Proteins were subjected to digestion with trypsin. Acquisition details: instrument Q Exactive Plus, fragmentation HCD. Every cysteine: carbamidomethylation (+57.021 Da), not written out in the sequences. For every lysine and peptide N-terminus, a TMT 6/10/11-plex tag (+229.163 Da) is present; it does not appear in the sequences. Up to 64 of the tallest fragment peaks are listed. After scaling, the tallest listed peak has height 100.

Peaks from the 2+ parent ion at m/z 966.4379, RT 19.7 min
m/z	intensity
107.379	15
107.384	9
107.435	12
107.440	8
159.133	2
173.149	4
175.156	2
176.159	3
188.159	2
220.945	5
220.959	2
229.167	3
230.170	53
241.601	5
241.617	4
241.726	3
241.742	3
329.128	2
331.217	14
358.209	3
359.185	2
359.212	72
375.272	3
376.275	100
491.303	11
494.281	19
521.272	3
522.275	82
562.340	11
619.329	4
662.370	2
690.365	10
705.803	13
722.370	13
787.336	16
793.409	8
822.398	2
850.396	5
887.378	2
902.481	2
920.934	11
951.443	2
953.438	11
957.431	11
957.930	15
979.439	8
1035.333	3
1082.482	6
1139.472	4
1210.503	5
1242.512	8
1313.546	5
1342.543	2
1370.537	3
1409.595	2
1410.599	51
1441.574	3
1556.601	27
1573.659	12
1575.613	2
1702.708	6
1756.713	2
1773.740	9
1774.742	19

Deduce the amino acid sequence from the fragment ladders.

The precursor's neutral mass is 1930.861 Da, given m/z 966.4379 and charge 2+.

Stepping through the y ions from the C-terminus, beginning from water plus a proton (19.018):
y1 376.275: +357.257 = K(+229.16)
y2 491.303: +115.028 = D
y3 562.340: +71.037 = A
y4 722.370: +160.030 = C(+57.02)
y5 793.409: +71.039 = A
y6 953.438: +160.029 = C(+57.02)
y7 1082.482: +129.044 = E
y8 1242.512: +160.030 = C(+57.02)
y9 1313.546: +71.034 = A
y10 1410.599: +97.053 = P
y11 1573.659: +163.060 = Y
MH+ exceeds the last y ion by 358.21, corresponding to E with the terminal +229.16

b series from the N-terminal end, starting value H+ (1.007):
b1 359.212: +358.205 = E with the terminal +229.16
b2 522.275: +163.063 = Y
b3 619.329: +97.054 = P
b4 690.365: +71.036 = A
b5 850.396: +160.031 = C(+57.02)
b6 979.439: +129.043 = E
b7 1139.472: +160.033 = C(+57.02)
b8 1210.503: +71.031 = A
b9 1370.537: +160.034 = C(+57.02)
b10 1441.574: +71.037 = A
b11 1556.601: +115.027 = D
Final b -> MH+ less water: 357.26 = K(+229.16)

The matching sequence is EYPACECACADK, which has a calculated mass of 1930.863 Da.

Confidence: confident
Fragment annotation:
* 230.170 = whole tag
* 329.128 = internal PAC
* 331.217 = a1
* 359.212 = b1
* 376.275 = y1
* 491.303 = y2
* 494.281 = a2
* 522.275 = b2
* 562.340 = y3
* 619.329 = b3
* 662.370 = a4
* 690.365 = b4
* 705.803 = y10^2
* 722.370 = y4
* 787.336 = y11^2
* 793.409 = y5
* 822.398 = a5
* 850.396 = b5
* 951.443 = a6
* 953.438 = y6
* 957.431 = parent-H2O^2
* 957.930 = parent-NH3^2
* 979.439 = b6
* 1082.482 = y7
* 1139.472 = b7
* 1210.503 = b8
* 1242.512 = y8
* 1313.546 = y9
* 1342.543 = a9
* 1370.537 = b9
* 1410.599 = y10
* 1441.574 = b10
* 1556.601 = b11
* 1573.659 = y11